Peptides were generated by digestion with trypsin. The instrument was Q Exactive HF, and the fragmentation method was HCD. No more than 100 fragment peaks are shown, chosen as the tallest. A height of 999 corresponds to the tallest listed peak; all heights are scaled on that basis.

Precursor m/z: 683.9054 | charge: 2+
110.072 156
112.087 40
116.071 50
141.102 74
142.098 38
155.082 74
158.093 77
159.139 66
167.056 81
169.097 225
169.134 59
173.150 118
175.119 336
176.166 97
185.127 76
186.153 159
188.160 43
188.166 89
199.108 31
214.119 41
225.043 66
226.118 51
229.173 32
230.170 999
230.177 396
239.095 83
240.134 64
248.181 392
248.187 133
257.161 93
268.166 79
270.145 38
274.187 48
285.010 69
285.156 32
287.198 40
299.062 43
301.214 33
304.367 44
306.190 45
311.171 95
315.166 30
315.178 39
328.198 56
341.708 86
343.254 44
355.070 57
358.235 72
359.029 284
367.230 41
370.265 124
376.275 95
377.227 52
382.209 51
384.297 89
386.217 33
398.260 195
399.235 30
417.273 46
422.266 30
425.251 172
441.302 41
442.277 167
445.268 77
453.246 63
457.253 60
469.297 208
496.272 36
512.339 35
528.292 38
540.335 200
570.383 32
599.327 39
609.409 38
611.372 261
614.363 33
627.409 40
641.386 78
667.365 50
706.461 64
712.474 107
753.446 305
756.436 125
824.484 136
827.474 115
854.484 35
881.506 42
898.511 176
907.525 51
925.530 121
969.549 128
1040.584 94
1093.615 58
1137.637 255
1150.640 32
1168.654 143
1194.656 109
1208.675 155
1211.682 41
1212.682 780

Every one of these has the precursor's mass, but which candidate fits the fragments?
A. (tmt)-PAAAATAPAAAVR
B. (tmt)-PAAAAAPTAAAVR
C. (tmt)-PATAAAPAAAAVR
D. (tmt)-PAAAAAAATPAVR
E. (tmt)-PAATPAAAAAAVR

Candidate D. Matches among the b and y ions: 13 for A, 12 for B, 9 for C, 17 for D and 9 for E.

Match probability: 0.99
Ion assignments: immonium R-NH3 112.087 | y1-NH3 158.093 | y1 175.119 | int(AAA) 214.119 | intact tag 230.170 | y2-NH3 257.161 | int(PAV) 268.166 | int(ATP) 270.145 | y2 274.187 | int(AAAA) 285.156 | int(AAAT) 315.166 | y3-NH3 328.198 | a2 370.265 | b2 398.260 | y4-NH3 425.251 | a3 441.302 | y4 442.277 | b3 469.297 | a4 512.339 | b4 540.335 | b5 611.372 | y6 614.363 | b7 753.446 | y8 756.436 | b8 824.484 | y9 827.474 | y10 898.511 | b9-H2O 907.525 | b9 925.530 | y11 969.549 | y12 1040.584 | b11 1093.615